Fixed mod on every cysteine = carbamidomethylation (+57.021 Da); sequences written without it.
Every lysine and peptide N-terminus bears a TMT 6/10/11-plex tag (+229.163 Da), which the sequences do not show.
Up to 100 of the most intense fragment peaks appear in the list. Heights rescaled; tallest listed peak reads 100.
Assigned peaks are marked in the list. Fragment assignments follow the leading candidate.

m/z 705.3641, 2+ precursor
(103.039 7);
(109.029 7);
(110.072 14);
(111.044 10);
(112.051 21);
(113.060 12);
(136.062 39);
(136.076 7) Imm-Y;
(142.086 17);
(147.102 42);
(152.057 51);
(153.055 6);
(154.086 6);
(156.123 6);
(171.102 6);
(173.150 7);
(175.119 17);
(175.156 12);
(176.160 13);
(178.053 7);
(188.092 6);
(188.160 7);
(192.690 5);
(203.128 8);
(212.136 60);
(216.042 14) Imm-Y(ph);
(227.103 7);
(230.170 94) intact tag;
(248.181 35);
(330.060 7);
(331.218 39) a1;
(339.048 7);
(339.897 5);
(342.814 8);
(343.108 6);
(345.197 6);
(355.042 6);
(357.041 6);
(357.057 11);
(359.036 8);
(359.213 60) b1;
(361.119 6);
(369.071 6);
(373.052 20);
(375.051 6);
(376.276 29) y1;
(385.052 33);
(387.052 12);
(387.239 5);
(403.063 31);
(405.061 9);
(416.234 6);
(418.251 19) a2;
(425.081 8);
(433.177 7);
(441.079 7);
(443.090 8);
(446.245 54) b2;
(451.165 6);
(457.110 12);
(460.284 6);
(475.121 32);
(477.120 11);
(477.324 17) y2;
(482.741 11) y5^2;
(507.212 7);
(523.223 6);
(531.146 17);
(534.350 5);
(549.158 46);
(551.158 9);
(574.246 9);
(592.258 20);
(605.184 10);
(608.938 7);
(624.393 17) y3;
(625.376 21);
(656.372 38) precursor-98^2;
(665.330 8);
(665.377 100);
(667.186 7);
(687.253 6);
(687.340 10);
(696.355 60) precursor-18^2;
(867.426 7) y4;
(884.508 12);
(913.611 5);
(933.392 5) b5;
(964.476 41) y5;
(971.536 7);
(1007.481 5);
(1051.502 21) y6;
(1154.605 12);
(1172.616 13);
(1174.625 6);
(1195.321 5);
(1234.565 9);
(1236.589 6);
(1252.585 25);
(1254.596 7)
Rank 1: ESPY(ph)FTK (99%)
Elemental formula: C57[13C]8H99N10[15N]2O20P
Explained intensity: 32%
Stretches of unproven order: none

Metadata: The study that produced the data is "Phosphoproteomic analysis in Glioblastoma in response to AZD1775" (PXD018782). The sample is from Homo sapiens. Urea lysis, DTT/iodoacetamide, trypsin digestion, C18 desalting, TMT6/TMT10 (or TMT5) labelling; phosphotyrosine immunoprecipitation plus Fe-NTA spin column enrichment (supernatant kept); nanoLC on Agilent 1200 with Q Exactive/HF data-dependent acquisition. Sample details: strain: patient-derived xenograft line GBM22; material: glioblastoma xenograft tumour tissue; health: glioblastoma; method: TMT6plex labelling. Proteolysis was carried out with trypsin. Method used for fragmentation: HCD.